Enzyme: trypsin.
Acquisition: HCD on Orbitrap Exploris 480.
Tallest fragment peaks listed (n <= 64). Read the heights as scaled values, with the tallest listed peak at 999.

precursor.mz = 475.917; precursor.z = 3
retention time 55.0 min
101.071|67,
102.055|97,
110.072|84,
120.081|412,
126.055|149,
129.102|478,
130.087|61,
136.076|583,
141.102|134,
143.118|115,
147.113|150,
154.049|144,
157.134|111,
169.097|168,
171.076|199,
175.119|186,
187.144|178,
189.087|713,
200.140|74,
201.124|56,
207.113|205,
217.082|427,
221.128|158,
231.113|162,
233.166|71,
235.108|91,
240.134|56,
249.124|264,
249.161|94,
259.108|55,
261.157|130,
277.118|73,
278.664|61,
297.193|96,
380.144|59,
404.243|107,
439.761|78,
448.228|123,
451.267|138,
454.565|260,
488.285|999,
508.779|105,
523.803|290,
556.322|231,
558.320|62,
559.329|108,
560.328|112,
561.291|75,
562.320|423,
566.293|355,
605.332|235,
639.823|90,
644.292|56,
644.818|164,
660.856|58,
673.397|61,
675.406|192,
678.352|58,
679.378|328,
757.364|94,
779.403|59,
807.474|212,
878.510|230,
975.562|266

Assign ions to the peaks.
[(102.055, "imm. E"), (136.076, "imm. Y"), (141.102, "int. AP-CO"), (169.097, "int. AP"), (175.119, "y1"), (189.087, "a2"), (200.140, "int. AK"), (207.113, "int. YA-CO"), (217.082, "b2"), (235.108, "int. YA"), (240.134, "int. APA"), (297.193, "int. PAK"), (380.144, "b3"), (404.243, "y6(2+)"), (439.761, "y7(2+)"), (451.267, "y3"), (488.285, "y8(2+)"), (523.803, "y9(2+)"), (566.293, "y4"), (605.332, "y10(2+)"), (660.856, "y11-H2O(2+)"), (679.378, "y5"), (807.474, "y6"), (878.510, "y7"), (975.562, "y8")]

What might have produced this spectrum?
SEYAPAKLDYIR, 99%

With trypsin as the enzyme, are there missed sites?
1, after K7.

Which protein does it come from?
Acetolactate synthase (ilvB, A0AAQ0LK78, Bacteroides intestinalis), residues 172 to 183.